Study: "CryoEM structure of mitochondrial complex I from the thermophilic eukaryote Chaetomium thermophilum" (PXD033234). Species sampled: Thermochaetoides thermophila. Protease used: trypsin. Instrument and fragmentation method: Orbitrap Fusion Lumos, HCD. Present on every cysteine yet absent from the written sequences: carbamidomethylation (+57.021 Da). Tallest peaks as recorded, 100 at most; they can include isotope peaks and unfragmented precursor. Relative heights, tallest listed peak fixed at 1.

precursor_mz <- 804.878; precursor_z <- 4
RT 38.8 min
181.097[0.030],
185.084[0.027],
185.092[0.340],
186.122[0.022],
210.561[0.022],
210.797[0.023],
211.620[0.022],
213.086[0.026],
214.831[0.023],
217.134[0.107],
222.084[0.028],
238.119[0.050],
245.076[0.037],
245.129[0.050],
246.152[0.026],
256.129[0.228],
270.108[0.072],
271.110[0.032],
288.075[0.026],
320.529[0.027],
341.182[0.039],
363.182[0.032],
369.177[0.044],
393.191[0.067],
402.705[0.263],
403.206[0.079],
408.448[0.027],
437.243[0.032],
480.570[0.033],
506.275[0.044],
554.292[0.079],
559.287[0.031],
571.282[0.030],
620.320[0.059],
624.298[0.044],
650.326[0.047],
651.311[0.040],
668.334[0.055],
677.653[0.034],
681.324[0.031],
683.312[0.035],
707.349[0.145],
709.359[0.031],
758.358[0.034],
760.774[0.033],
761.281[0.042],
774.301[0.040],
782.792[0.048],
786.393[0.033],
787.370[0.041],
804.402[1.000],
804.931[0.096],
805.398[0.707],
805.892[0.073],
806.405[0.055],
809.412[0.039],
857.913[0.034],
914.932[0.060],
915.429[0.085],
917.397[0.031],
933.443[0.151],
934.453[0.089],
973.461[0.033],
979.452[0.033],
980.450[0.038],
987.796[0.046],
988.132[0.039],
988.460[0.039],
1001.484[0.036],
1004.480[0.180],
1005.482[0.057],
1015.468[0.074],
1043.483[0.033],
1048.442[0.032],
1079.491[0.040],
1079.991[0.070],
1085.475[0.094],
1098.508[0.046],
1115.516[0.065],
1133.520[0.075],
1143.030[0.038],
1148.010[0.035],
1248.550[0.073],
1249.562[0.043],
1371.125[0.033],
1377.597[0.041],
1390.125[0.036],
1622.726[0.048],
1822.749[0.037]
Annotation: 393.191 [y(3)] | 506.275 [y(4)] | 620.320 [y(5)] | 707.349 [y(6)] | 402.705 [y(7)²⁺] | 933.443 [y(8)] | 1004.480 [y(9)] | 1133.520 [y(10)] | 1248.550 [y(11)] | 1377.597 [y(12)] | 987.796 [y(27)³⁺] | 185.092 [b(2)] | 256.129 [b(3)] | 624.298 [b(7)] | 681.324 [b(8)] | 809.412 [b(9)] | 245.129 [y(4)-NH3²⁺] | 786.393 [y(7)-H2O] | 787.370 [y(7)-NH3] | 915.429 [y(8)-H2O] | 1115.516 [y(10)-H2O] | 238.119 [b(3)-H2O] | 186.122 [internal-GK] | 245.076 [internal-ED] | 270.108 [internal-PGD] | 369.177 [internal-PGDV] | 554.292 [internal-PGDVGK] | 559.287 [internal-PFADK] | 271.110 [internal-PGD M+1] | 403.206 [y(7)²⁺ M+1] | 934.453 [y(8) M+1] | 988.132 [y(27)³⁺ M+1] | 988.460 [y(27)³⁺ M+2] | 1005.482 [y(9) M+1] | 1249.562 [y(11) M+1]
Best hit: SPAPGDVGKNPFADKNPFEDEAEPSNLSMR - very strong, 99%
Modified residues: none | Elemental formula: C138H210N38O49S | Calculated mass: 3215.4830 Da | Intensity explained: 42% | Backbone bonds with an ion: 15 of 29 | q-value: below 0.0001 | Protein: Acid phosphatase-like protein (CTHT_0038450, G0S8K9) | Location: 213-242